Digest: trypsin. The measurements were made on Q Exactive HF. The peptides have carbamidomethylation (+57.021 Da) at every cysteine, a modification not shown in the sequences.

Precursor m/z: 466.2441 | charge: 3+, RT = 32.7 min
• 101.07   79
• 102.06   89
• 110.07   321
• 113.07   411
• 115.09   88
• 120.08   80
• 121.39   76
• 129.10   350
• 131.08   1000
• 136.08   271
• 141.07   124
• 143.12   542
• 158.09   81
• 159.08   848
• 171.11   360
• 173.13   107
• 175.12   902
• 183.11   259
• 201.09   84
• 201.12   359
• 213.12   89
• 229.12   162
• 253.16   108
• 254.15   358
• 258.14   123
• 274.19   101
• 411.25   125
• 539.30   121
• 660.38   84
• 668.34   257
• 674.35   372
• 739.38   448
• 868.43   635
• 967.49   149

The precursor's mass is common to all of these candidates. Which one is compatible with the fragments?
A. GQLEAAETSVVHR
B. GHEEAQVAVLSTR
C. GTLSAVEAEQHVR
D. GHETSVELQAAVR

Answer: C

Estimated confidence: firm, 99%
Explained peaks: 175.12 -> y1, 274.19 -> y2, 411.25 -> y3, 539.30 -> y4, 668.34 -> y5, 739.38 -> y6, 868.43 -> y7, 967.49 -> y8, 159.08 -> b2, 158.09 -> y1-17, 141.07 -> b2-18, 254.15 -> b3-18, 131.08 -> a2, 143.12 -> internal-AV-28, 171.11 -> internal-AV, 173.13 -> internal-LS-28, 183.11 -> internal-LS-18, 201.09 -> internal-EA, 201.12 -> internal-LS, 229.12 -> internal-VE, 258.14 -> internal-SAV, 101.07 -> immonium Q, 102.06 -> immonium E, 110.07 -> immonium H